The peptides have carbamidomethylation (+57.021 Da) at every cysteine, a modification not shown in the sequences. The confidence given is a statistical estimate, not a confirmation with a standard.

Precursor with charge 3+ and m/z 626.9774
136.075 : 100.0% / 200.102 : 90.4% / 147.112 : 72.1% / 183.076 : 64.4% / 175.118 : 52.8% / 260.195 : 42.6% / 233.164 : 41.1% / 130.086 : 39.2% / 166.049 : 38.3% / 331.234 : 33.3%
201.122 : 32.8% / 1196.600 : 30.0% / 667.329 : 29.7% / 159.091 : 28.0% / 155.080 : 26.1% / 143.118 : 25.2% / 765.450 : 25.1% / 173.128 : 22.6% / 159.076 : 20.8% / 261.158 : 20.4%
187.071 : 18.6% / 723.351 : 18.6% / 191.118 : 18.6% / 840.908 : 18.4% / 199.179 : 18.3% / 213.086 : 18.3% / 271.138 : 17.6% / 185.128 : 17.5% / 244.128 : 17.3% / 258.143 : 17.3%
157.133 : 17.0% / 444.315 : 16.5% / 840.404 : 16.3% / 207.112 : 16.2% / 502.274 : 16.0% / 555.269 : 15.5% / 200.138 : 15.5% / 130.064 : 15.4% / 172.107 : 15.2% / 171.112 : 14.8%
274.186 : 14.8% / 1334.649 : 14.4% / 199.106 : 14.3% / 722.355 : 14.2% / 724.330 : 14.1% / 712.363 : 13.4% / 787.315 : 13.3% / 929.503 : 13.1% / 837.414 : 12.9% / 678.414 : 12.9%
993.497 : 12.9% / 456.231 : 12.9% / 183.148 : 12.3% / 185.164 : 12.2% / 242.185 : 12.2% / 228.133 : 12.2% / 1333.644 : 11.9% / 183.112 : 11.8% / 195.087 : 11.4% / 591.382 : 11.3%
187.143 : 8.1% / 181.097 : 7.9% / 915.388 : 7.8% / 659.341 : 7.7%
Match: AQAFQHGMDQSSFLALK, 99%
Mods: none
Formula: C83H127N23O25S
Theoretical neutral mass: 1877.9094 Da
Share of listed intensity explained: 40%
Cleavages seen: 11 of 16
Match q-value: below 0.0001
Protein's organism: Phaeodactylum tricornutum
Measured neutral mass: 1877.910 Da
Fragment ions:
130.086  y1-NH3
147.112  y1
172.107  a2
183.076  b2-NH3
200.102  b2
242.185  y2-H2O
260.195  y2
271.138  b3
331.234  y3
444.315  y4
591.382  y5
667.329  y12++
678.414  y6
722.355  y13-H2O++
765.450  y7
840.404  y15++
840.908  y15++ iso1
1196.600  y11
1333.644  y12
1334.649  y12 iso1

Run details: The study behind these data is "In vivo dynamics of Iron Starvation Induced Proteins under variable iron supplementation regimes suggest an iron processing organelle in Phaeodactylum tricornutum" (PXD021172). Species of origin: Phaeodactylum tricornutum. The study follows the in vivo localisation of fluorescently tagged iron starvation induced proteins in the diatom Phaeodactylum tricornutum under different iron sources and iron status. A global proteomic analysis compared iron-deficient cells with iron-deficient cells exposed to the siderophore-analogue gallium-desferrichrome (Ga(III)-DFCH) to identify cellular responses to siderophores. Proteins were proteolysed with trypsin. The experiment used Q Exactive Plus as its mass spectrometer.